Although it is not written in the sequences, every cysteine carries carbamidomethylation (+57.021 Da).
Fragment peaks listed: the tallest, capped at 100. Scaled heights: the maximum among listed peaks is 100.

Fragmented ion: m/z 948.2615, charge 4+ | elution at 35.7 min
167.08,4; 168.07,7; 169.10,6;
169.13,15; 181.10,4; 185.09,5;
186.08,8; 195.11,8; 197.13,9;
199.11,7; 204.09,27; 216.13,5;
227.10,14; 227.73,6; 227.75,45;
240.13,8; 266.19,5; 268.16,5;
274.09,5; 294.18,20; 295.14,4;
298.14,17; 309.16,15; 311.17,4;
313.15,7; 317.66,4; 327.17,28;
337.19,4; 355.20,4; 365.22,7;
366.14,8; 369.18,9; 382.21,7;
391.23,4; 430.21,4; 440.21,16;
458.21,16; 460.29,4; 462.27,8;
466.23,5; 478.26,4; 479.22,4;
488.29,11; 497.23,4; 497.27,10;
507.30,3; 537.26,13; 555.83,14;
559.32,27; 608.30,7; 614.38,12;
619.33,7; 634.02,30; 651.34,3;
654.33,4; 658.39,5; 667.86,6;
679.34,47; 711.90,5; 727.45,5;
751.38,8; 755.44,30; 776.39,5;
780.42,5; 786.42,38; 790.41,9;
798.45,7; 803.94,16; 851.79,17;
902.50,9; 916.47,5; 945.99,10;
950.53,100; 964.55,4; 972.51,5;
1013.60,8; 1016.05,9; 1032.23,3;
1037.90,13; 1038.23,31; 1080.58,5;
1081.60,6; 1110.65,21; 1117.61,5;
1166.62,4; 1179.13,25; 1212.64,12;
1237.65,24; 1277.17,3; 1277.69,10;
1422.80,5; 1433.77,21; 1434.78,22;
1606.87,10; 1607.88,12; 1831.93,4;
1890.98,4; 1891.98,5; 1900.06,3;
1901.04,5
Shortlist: no peptide assigned
Precursor neutral mass: 3789.017 Da

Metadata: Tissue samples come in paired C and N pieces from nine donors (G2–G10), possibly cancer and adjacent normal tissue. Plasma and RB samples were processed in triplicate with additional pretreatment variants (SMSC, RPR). Protease for the digest: trypsin. Which fragmentation method? HCD.